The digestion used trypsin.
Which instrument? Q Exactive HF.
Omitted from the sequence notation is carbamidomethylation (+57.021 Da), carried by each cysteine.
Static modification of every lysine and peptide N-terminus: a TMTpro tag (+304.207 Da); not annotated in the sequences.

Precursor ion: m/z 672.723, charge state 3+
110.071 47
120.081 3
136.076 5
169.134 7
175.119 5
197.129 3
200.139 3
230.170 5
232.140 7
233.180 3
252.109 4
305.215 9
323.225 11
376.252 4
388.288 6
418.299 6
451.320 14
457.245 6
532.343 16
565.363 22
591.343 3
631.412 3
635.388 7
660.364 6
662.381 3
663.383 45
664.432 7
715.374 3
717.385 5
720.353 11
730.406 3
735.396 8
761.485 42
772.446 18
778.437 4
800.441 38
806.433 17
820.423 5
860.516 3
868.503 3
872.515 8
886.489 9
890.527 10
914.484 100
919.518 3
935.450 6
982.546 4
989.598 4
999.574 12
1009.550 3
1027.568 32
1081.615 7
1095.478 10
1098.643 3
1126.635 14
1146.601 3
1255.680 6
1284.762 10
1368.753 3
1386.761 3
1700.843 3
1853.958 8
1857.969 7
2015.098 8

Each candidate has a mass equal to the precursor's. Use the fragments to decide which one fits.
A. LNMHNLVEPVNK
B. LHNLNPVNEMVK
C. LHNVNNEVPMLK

A, that is, LNMHNLVEPVNK.

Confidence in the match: 0.99
Assigned peaks: 914.484: b5 | 110.071: immonium H | 663.383: b3 | 761.485: y4 | 800.441: b4 | 1027.568: b6 | 565.363: y2 | 772.446: a4 | 532.343: b2 | 451.320: y1 | 1126.635: b7 | 999.574: a6 | 890.527: y5 | 886.489: a5 | 305.215: tag ion | 872.515: y5-18 | 635.388: a3 | 664.432: y3 | 169.134: int PV-28 | 418.299: b1 | 1255.680: b8 | 989.598: y6 | 252.109: int HN | 1098.643: a7 | 1009.550: b6-18 | 197.129: int PV
Another precursor seems to contribute: ASQSGALCDVSEELSR (3+, m/z 671.67): 175.119: y1 | 591.343: b3 | 720.353: y6 | 735.396: b5 | 806.433: b6 | 919.518: b7